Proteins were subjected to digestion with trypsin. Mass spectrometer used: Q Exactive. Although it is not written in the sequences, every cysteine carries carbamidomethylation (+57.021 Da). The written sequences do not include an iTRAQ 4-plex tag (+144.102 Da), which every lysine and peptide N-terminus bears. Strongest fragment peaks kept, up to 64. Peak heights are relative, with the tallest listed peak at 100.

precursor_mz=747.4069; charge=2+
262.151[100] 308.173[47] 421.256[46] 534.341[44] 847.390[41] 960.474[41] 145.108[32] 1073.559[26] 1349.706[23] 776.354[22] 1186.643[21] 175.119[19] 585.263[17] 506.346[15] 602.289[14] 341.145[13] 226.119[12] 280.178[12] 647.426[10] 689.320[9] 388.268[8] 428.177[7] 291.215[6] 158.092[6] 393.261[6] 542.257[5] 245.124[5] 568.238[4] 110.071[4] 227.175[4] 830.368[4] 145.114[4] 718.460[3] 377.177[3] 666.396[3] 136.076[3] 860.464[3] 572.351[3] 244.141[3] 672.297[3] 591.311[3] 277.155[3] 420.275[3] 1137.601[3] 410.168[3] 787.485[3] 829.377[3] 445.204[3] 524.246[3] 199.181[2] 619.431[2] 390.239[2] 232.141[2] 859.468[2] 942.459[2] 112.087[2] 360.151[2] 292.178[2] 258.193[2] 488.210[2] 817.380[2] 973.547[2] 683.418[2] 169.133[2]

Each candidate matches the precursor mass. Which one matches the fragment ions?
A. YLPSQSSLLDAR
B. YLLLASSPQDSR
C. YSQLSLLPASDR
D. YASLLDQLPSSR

B.

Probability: 99%
Annotated peaks: 112.087 [Imm-R-NH3], 136.076 [Imm-Y], 145.108 [whole tag], 158.092 [y1-NH3], 175.119 [y1], 199.181 [int. LL-CO], 226.119 [int. PQ], 227.175 [int. LL], 244.141 [y2-H2O], 245.124 [y2-NH3], 262.151 [y2], 280.178 [a1], 308.173 [b1], 341.145 [int. PQD], 360.151 [y3-NH3], 377.177 [y3], 393.261 [a2], 421.256 [b2], 428.177 [int. SPQD], 488.210 [y4-NH3], 506.346 [a3], 534.341 [b3], 585.263 [y5-NH3], 602.289 [y5], 619.431 [a4], 647.426 [b4], 672.297 [y6-NH3], 689.320 [y6], 718.460 [b5], 776.354 [y7], 787.485 [b6-H2O], 829.377 [y8-H2O], 830.368 [y8-NH3], 847.390 [y8], 942.459 [y9-H2O], 960.474 [y9], 1073.559 [y10], 1186.643 [y11]